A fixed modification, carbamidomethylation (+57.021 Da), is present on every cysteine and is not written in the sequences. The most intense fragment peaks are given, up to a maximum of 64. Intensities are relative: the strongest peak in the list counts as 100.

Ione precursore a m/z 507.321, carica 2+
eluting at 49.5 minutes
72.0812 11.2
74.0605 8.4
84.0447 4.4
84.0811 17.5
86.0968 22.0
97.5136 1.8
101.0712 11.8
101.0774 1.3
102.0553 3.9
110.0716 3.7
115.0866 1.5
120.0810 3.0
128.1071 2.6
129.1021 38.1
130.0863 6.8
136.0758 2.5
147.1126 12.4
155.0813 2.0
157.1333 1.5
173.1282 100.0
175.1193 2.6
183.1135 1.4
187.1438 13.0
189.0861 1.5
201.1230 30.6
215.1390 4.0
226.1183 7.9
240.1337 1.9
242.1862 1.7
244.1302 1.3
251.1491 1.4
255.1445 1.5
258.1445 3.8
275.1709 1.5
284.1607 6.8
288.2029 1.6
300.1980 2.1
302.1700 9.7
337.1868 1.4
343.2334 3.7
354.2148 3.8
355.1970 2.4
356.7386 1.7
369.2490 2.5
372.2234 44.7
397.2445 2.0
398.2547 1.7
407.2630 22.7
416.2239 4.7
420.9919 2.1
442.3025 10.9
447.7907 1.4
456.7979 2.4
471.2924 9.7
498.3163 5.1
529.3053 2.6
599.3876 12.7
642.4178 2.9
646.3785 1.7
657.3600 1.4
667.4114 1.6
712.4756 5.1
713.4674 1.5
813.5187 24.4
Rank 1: TVTIKVPQK
Posterior probability: 99%
Formula: C46H84N12O13 | Intensity explained: 90% | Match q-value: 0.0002 | Protein: Aldehyde dehydrogenase X, mitochondrial (ALDH1B1, P30837) | Order taken from the database: none
Annotation: 72.0812 -> imm(V); 74.0605 -> a1; 84.0447 -> imm(Q-NH3); 84.0811 -> imm(K-NH3); 86.0968 -> imm(L/I); 101.0712 -> imm(Q); 129.1021 -> y1-H2O; 130.0863 -> y1-NH3; 147.1126 -> y1; 173.1282 -> a2; 183.1135 -> b2-H2O; 187.1438 -> internal TI-CO; 201.1230 -> b2; 215.1390 -> internal TI; 226.1183 -> internal PQ; 242.1862 -> internal IK; 258.1445 -> y2-NH3; 275.1709 -> y2; 284.1607 -> b3-H2O; 300.1980 -> y5++; 302.1700 -> b3; 343.2334 -> internal TIK; 354.2148 -> y3-H2O; 355.1970 -> y3-NH3; 356.7386 -> y6++; 372.2234 -> y3; 397.2445 -> b4-H2O; 398.2547 -> y7-H2O++; 407.2630 -> y7++; 442.3025 -> internal VTIK; 447.7907 -> y8-H2O++; 456.7979 -> y8++; 471.2924 -> y4; 498.3163 -> parent-H2O++; 599.3876 -> y5; 642.4178 -> b6; 712.4756 -> y6; 813.5187 -> y7

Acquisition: The study's record names Homo sapiens and Mus musculus. The peptides result from digestion with trypsin. Data acquired on Q Exactive.